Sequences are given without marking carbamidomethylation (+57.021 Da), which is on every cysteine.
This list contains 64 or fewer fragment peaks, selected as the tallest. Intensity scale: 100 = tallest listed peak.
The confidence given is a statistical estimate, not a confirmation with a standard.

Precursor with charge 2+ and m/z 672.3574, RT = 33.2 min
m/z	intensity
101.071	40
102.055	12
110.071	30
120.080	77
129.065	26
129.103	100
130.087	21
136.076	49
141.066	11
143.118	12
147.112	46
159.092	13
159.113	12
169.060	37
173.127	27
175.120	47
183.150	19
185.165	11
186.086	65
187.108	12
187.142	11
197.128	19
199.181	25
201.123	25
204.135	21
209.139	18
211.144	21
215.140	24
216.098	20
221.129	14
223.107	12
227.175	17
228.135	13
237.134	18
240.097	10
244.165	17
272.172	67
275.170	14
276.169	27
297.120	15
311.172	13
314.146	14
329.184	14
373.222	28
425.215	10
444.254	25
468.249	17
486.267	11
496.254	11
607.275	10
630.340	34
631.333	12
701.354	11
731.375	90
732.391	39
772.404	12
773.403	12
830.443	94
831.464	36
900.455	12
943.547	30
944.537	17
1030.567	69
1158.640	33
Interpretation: GQQSLVTWATPR
Conf.: almost certain, 99%
Not ruled out: none close
Modifications: none
Formula: C59H94N18O18
Matched intensity: 43%
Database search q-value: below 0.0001
Residues the ladder does not order: G1-Q2
Fragment ions: y7 830.443, y6 731.375, y9 1030.567, y2 272.172, b2 186.086, y1 175.120, imm Q 101.071, b2-NH3 169.060, y5 630.340, y10 1158.640, y8 943.547, y3 373.222, y4 444.254, b3-NH3 297.120, int. QSL 329.184, b3 314.146, imm W 159.092, int. QSL-H2O 311.172, b8 900.455, b5-H2O 496.254

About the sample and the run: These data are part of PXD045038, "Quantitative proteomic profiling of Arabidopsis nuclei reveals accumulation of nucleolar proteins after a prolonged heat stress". The origin of the sample is Arabidopsis thaliana. The sample: strain: Col-0; material: seedling nuclei; time: 15-day-old seedlings; medium: MS medium with 1% sucrose; extract: nuclear protein extract. The proteins underwent trypsin digestion. Data were collected on Q Exactive Plus.